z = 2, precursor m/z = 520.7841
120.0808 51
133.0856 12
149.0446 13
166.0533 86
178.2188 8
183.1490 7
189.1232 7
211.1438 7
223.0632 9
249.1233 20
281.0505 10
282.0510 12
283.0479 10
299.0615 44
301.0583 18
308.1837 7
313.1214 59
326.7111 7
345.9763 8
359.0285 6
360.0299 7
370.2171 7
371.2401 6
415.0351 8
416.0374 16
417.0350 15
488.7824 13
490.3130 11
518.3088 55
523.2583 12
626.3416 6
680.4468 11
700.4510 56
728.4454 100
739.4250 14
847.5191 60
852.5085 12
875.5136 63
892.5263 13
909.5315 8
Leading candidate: RTIFPLFM(ox) - secure
Modified residues: oxidation on M8
Precursor error: +1.1 ppm
From protein: Beta-catenin-like protein 1 (CTNNBL1, Q8WYA6)
Position in protein: 380-387
Taxon: Homo sapiens
Residues whose order the peaks leave open: R1-I3
Fragment annotation:
120.0808 51 Imm-F
133.0856 12 ?
149.0446 13 ?
166.0533 86 y1
178.2188 8 ?
183.1490 7 internal PL-28
189.1232 7 ?
211.1438 7 internal PL
223.0632 9 ?
249.1233 20 y2-64
281.0505 10 ?
282.0510 12 ?
283.0479 10 ?
299.0615 44 ?
301.0583 18 ?
308.1837 7 b5^2
313.1214 59 y2
326.7111 7 ?
345.9763 8 ?
359.0285 6 ?
360.0299 7 ?
370.2171 7 ?
371.2401 6 b3
415.0351 8 ?
416.0374 16 ?
417.0350 15 ?
488.7824 13 precursor-64^2
490.3130 11 a4
518.3088 55 b4
523.2583 12 y4
626.3416 6 ?
680.4468 11 ?
700.4510 56 a6
728.4454 100 b6
739.4250 14 ?
847.5191 60 a7
852.5085 12 ?
875.5136 63 b7
892.5263 13 ?
909.5315 8 ?

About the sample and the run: Sample organism: Homo sapiens. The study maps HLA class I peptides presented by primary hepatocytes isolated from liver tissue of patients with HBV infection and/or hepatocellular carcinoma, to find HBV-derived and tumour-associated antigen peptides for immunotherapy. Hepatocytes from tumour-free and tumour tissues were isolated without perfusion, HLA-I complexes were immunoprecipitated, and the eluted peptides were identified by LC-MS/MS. Conditions of this sample: extract: HLA-I bound peptides (immunoprecipitation). These peptides were analyzed without prior protease digestion. Spectra were acquired by HCD fragmentation; the instrument was Orbitrap Fusion Lumos.